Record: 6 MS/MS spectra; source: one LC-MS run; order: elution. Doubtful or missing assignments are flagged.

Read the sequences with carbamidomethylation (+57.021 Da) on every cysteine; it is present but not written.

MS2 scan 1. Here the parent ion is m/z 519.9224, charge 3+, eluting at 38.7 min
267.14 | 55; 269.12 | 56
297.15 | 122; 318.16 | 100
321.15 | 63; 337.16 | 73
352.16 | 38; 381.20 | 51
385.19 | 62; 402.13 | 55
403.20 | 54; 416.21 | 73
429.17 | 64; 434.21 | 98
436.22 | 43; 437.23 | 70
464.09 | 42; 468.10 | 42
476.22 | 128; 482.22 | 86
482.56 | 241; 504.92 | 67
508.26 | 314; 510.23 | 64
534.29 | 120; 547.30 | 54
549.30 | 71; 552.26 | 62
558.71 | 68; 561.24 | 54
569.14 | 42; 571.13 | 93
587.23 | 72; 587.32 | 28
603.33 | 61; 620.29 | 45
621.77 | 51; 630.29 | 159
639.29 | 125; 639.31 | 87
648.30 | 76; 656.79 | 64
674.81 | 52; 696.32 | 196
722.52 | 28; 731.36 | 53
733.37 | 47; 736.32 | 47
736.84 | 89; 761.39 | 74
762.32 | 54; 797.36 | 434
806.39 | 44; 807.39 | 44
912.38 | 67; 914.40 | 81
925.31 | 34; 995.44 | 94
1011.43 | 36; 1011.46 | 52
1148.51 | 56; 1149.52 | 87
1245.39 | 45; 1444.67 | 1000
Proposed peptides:
* LPAQHVDTGMGFER (99%)
Molecular formula: C67H104N20O21S
Intensity explained: 47%
Protein: Alanine--tRNA ligase (alaS, A5FIP9)
Order taken from the database: P2-Q4, G11-R14
Fragment matches: y13 at 1444.67; y7 at 797.36; y4 at 508.26; y6 at 696.32; y11-NH3^2+ at 630.29; y5 at 639.29; internal-PAQ at 297.15; y3-NH3 at 434.21; y13^3+ at 482.22; b7 at 761.39; y8 at 912.38; y10 at 1148.51; b5 at 547.30; y9 at 1011.46; b7^2+ at 381.20

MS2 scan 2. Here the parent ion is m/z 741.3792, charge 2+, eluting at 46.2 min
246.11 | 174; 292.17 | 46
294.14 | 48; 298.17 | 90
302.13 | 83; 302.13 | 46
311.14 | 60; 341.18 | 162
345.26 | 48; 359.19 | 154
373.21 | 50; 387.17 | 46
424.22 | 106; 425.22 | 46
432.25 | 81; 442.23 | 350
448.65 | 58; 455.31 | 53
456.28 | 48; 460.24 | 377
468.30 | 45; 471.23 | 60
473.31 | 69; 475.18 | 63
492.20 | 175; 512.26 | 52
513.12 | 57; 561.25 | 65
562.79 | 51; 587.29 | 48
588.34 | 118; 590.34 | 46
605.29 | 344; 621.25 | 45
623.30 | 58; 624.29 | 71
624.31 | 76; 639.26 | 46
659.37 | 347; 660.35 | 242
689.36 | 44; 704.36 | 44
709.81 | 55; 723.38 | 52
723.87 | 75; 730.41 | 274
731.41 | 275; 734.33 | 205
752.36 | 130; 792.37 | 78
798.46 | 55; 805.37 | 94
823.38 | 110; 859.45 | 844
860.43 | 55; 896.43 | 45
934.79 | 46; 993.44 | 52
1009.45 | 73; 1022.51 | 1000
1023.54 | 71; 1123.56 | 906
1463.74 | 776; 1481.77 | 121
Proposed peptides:
* SGTLTYEAADQVVK (99%)
Molecular formula: C64H104N16O24
Intensity explained: 64%
Protein: Succinate--CoA ligase [ADP-forming] subunit alpha (sucD, A0A1J7CGN8)
Order taken from the database: S1-T3, V12-K14
Fragment matches: y9 at 1022.51; y10 at 1123.56; y8 at 859.45; b5 at 460.24; b5-H2O at 442.23; y6 at 659.37; b6-H2O at 605.29; y7 at 730.41; y12-H2O^2+ at 660.35; b7-H2O at 734.33; b3 at 246.11; b4-H2O at 341.18; b4 at 359.19; b7 at 752.36; y5 at 588.34; b8 at 823.38; b8-H2O at 805.37; b10 at 1009.45; y4 at 473.31; b6 at 623.30; internal-GTLT at 373.21; y3 at 345.26; y4-NH3 at 456.28

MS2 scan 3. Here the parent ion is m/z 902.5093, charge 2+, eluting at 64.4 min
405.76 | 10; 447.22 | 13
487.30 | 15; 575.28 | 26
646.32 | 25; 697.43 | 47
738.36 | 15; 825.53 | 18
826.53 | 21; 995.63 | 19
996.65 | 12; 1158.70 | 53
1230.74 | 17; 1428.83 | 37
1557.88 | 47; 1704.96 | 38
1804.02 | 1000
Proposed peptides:
* VFEAGAAYGIKPIGLAAR (99%)
Molecular formula: C84H134N22O22
Intensity explained: 95%
Protein: Aminomethyltransferase (gcvT, A0A1M7BDJ6)
Order taken from the database: G5-A6, G9-I10, P12-I13, G14-R18
Fragment matches: parent at 1804.02; y11 at 1158.70; y16 at 1557.88; y7 at 697.43; y17 at 1704.96; y15 at 1428.83; b6 at 575.28; b7 at 646.32; y10 at 995.63; y8 at 825.53; y5 at 487.30; b4 at 447.22

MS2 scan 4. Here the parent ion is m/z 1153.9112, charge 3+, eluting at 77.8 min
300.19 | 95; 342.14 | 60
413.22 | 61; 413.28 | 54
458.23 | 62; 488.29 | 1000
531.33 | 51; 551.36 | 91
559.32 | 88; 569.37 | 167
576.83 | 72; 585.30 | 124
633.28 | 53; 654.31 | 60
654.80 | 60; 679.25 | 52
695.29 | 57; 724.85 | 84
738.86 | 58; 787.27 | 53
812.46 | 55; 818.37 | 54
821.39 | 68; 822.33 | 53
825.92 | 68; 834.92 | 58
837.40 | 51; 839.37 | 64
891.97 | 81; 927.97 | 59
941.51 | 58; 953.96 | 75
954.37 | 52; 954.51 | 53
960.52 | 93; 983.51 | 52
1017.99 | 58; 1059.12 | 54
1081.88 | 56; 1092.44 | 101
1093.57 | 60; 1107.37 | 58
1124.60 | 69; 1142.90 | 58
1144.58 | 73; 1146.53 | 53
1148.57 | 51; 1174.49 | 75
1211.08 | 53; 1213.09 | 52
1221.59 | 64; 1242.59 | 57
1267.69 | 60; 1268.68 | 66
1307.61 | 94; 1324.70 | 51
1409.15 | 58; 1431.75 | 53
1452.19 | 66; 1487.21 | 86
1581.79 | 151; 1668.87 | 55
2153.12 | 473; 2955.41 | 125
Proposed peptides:
* TVVLGVNENILDGTENIVSNASCTTNNAAPMIK (90%)
Molecular formula: C144H243N41O53S2
Intensity explained: 50%
Protein: Glyceraldehyde 3-phosphate dehydrogenase (SAMN05444388_103213, A0A1M5KU26)
Order taken from the database: T1-V3, G5-V6, N7-E8, N9-I10, L11-D12, E15-N16, I17-A21, S22-A28, P30-K33
Fragment matches: y4 at 488.29; b21 at 2153.12; b6 at 569.37; b29-NH3 at 2955.41; b3 at 300.19; y12 at 1307.61; b6-H2O at 551.36; y5 at 559.32; y28-NH3^2+ at 1487.21; b12 isotope at 1268.68; internal-TENI at 458.23; internal-APMI at 413.22; y12^2+ at 654.31; b12 at 1267.69; y19^2+ at 1017.99; b8 at 812.46; b16 at 1668.87; b4 at 413.28; y23^2+ at 1211.08; b13 at 1324.70

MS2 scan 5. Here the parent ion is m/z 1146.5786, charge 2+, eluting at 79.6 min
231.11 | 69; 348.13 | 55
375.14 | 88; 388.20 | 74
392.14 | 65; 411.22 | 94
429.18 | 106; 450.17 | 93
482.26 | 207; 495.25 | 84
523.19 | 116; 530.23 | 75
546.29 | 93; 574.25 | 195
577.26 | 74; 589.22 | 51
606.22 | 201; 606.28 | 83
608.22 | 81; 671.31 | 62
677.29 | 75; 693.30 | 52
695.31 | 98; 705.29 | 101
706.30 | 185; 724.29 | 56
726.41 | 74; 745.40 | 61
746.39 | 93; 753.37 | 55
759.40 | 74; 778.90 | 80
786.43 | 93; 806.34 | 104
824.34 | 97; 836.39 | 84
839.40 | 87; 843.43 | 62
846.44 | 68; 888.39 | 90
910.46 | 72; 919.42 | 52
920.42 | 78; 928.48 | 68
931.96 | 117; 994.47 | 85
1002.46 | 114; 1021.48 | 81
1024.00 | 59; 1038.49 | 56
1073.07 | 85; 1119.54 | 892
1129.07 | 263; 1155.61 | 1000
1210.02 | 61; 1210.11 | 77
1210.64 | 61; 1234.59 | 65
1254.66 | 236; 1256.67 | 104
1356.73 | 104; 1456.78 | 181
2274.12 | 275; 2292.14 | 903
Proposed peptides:
* EFDMTVITTVPNVSYLAYTK (90%)
Molecular formula: C105H162N22O33S
Intensity explained: 50%
Protein: Elongation factor 4 (lepA, A5FLU8)
Order taken from the database: E1-D3, T5-I7, N12-L16, Y18-K20
Fragment matches: y10 at 1155.61; parent at 2292.14; b10-H2O at 1119.54; y11 at 1254.66; y4 at 482.26; b5-H2O at 606.22; y13 at 1456.78; b4 at 523.19; b6-H2O at 705.29; y3 at 411.22; y19-H2O^2+ at 1073.07; b7 at 836.39; b3 at 392.14; b11 at 1234.59; b9 at 1038.49; b8-H2O at 919.42

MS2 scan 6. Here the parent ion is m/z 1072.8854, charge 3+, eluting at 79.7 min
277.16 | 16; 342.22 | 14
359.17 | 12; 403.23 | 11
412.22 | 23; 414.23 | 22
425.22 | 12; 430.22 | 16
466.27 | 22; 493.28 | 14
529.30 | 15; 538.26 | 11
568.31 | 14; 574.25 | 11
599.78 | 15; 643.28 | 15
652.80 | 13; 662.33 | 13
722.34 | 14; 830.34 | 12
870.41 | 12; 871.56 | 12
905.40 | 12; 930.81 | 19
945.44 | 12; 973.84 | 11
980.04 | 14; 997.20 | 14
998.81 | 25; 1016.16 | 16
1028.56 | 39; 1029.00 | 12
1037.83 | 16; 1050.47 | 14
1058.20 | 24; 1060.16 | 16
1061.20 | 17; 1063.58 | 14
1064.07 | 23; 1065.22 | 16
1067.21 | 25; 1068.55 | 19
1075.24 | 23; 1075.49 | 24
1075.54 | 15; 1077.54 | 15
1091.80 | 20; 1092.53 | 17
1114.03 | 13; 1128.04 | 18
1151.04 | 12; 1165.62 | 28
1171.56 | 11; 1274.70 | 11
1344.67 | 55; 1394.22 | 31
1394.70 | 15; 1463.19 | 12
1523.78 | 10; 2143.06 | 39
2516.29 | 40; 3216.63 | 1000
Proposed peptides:
* GLSTAVGDEGGFAPNLAGGTEDALDTIKLAVEK (60%)
Fragment matches: parent at 3216.63; y27^2+ at 1344.67; y25 at 2516.29; y28^2+ at 1394.22; y23^2+ at 1165.62; parent-NH3^3+ at 1067.21; b5-H2O at 412.22; b5 at 430.22; b6 at 529.30; y21^2+ at 1063.58; b7-H2O at 568.31; y31^2+ at 1523.78

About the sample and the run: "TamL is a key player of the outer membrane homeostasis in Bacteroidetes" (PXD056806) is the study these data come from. Organism of origin: Flavobacterium johnsoniae. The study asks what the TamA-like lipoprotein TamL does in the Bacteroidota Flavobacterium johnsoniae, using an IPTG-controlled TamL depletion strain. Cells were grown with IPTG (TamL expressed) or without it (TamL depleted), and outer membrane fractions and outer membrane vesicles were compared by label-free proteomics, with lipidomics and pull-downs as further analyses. Conditions of this sample: medium: CYE medium. The proteins were cleaved with trypsin. The mass spectrometer was timsTOF Pro.